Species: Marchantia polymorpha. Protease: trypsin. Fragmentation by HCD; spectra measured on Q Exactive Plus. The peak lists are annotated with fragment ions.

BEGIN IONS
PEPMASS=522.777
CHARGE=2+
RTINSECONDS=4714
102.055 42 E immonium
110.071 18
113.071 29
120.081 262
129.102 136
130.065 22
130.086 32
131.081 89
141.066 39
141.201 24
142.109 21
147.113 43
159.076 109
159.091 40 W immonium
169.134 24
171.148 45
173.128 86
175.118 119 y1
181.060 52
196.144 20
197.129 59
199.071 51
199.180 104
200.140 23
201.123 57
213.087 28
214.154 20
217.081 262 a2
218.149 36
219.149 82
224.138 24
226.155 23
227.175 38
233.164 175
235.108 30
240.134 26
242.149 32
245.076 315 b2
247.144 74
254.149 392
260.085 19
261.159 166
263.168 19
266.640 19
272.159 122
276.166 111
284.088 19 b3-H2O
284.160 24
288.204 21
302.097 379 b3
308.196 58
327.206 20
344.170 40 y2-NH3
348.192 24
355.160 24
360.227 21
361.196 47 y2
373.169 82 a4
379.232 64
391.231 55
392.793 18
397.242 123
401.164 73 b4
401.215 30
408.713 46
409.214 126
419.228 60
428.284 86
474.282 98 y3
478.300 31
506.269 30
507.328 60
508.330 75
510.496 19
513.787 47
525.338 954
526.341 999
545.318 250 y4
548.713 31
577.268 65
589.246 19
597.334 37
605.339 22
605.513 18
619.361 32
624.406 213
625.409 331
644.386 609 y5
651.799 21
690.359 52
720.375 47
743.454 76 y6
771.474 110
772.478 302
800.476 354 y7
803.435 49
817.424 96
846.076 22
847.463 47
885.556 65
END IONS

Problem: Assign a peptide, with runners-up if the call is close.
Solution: DEGVVALWR (prob. 99%)
Probable co-eluting peptide: ASLFVPPLAK (2+), giving y1 147.11; b2 159.08; y2 218.15; b3 272.16; b4 419.23; y4 428.28; y5 525.34; y6 624.41; y7 771.47